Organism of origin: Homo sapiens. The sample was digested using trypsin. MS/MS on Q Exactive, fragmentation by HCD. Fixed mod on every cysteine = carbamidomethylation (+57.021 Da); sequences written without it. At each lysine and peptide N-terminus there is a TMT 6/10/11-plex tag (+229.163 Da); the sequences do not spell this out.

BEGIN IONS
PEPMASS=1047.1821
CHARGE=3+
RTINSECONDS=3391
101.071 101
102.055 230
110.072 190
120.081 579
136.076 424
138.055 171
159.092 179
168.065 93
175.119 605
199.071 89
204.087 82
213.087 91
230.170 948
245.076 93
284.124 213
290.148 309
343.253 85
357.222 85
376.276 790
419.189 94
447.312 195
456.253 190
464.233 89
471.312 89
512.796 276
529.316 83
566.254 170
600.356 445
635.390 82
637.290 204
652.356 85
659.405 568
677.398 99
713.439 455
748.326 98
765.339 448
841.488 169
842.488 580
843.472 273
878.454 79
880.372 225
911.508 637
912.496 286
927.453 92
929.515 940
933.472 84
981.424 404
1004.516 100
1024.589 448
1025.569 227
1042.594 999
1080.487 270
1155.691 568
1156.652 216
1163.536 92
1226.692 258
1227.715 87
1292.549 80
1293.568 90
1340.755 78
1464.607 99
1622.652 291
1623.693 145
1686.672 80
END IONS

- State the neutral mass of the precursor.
  It comes to 3138.524 Da, via (m/z − 1.00728) × 3.

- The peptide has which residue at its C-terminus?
  Arginine, i.e. R.

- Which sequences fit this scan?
  #1 LQELESLIANLGTGDEM(+15.99)VTDQAFEDR	very high

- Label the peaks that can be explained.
  y(1)	175.119
y(2)	290.148
y(3)	419.189
y(4)	566.254
y(5)	637.290
y(6)	765.339
y(7)	880.372
y(8)	981.424
y(9)	1080.487
y(15)	1686.672
b(1)	343.253
b(2)	471.312
b(3)	600.356
b(4)	713.439
b(5)	842.488
b(6)	929.515
b(7)	1042.594
b(8)	1155.691
b(10)	1340.755
y(6)-NH3	748.326
y(10)-CH4SO	1163.536
b(6)-H2O	911.508
b(6)-NH3	912.496
b(7)-H2O	1024.589
b(7)-NH3	1025.569
internal DE	245.076
imm(Q)	101.071
imm(E)	102.055
imm(F)	120.081
whole tag	230.170

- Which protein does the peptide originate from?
  Laminin subunit gamma-1 (LAMC1, P11047), residues 1049 to 1074.

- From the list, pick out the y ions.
  y1, y2, y3, y4, y5, y6, y7, y8, y9 and y15.